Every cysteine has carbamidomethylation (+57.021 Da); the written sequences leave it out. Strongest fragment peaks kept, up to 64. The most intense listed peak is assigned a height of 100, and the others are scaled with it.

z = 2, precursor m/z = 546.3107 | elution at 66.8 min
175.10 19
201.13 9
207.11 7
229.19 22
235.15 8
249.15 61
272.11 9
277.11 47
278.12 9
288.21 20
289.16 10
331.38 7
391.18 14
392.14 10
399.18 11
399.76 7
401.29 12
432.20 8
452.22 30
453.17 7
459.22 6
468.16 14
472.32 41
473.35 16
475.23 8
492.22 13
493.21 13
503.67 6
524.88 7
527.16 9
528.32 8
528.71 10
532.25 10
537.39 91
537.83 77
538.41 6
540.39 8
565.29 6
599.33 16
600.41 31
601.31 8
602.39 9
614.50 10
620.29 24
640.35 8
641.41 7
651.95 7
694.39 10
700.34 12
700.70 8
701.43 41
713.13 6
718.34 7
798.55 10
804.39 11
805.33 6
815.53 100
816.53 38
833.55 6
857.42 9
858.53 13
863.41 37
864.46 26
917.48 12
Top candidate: YLNTQALIR (0.99)
Chemical formula: C49H82N14O14; Matched intensity: 53%; Backbone bonds with an ion: 7 of 8; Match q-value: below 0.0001; Taxon: Prymnesium parvum; Order not fixed by the main ion series: Y1-L2
Peak annotations: 175.10 (y1+), 249.15 (a2+), 277.11 (b2+), 288.21 (y2+), 391.18 (b3+), 401.29 (y3+), 472.32 (y4+), 473.35 (y4+ isotope), 475.23 (b4-NH3+), 492.22 (b4+), 537.39 (parent-H2O++), 600.41 (y5+), 601.31 (y5+ isotope), 620.29 (b5+), 701.43 (y6+), 804.39 (b7+), 805.33 (b7+ isotope), 815.53 (y7+), 816.53 (y7+ isotope), 917.48 (b8+)

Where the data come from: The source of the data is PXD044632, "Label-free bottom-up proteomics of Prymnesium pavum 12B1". The sample derives from Prymnesium parvum. Recorded for this sample: strain: 12B1; material: lyophilized cell pellet; extract: tryptic peptides (urea/SDS lysate). The enzyme used for digestion was trypsin. MS/MS on Orbitrap Fusion, fragmentation by CID. Fragment tolerance: 0.5 m/z.